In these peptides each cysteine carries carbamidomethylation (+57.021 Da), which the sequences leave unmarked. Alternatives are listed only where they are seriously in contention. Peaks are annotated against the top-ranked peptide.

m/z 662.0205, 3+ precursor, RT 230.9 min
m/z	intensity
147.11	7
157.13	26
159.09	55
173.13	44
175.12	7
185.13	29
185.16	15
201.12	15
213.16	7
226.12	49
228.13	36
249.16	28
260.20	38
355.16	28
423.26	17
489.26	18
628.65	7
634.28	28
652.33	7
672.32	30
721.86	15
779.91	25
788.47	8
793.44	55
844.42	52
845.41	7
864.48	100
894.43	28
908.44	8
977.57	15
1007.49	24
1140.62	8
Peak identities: y1 = 147.11, y2 = 260.20, y3 = 423.26, y7 = 793.44, y8 = 864.48, y9 = 977.57, y10 = 1140.62, b2 = 228.13, b6 = 634.28, b8 = 844.42, b9 = 1007.49, internal-IA-CO = 157.13, internal-IA = 185.13
Sequences that fit:
  VQAYDGPIYIADAALYLK, secure, 99%
PTMs: none | Calculated monoisotopic mass: 1983.0353 Da | Bond coverage: 9 of 17 | Protein's organism: Pseudomonas putida | Measured neutral mass: 1983.040 Da | Residues whose order the peaks leave open: V1-Q2, A3-G6, P7-I8, D12-L15

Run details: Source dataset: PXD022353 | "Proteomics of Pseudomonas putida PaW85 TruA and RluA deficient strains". The sample under study is from Pseudomonas putida KT2440. Sample details: strain: PaW85 (KT2440 isogenic); material: whole cells; genotype: rluA deletion; medium: M9 glucose + casamino acids; time: mid-log phase. Enzyme used for proteolysis: trypsin. The mass spectrometer was LTQ Orbitrap XL.